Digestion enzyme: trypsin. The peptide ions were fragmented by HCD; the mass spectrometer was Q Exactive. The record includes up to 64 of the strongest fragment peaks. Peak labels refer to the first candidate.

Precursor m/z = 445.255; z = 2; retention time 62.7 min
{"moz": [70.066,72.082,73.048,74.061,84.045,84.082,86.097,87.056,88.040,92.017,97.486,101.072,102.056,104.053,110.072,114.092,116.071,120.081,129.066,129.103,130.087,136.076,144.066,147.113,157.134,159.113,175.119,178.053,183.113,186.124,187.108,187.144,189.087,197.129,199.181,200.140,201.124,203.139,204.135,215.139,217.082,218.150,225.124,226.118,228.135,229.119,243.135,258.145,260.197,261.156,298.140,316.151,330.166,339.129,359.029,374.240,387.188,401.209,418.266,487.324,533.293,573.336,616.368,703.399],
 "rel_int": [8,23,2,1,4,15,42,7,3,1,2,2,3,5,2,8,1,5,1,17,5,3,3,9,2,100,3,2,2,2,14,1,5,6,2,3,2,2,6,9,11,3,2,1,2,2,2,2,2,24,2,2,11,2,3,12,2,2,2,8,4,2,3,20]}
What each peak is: 147.11 [y1+] | 204.14 [y2+] | 261.16 [y3+] | 374.24 [y4+] | 487.32 [y5+] | 616.37 [y6+] | 703.40 [y7+] | 187.11 [b2+] | 129.10 [y1-H2O+] | 130.09 [y1-NH3+] | 186.12 [y2-H2O+] | 159.11 [a2+] | 189.09 [SE-CO internal] | 215.14 [EL-CO internal] | 217.08 [SE internal] | 225.12 [EL-H2O internal] | 228.14 [LGG internal] | 243.14 [EL internal] | 298.14 [VSE-H2O internal] | 316.15 [VSE internal] | 330.17 [SEL internal] | 72.08 [immonium V] | 84.05 [immonium E-H2O] | 84.08 [immonium K-NH3] | 86.10 [immonium L/I] | 102.06 [immonium E]
Possible identities:
* SVSELLGGK (99%)
Bonds covered: 7 of 8 | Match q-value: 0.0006 | Neutral mass: 888.495 Da | Order taken from the database: S1-V2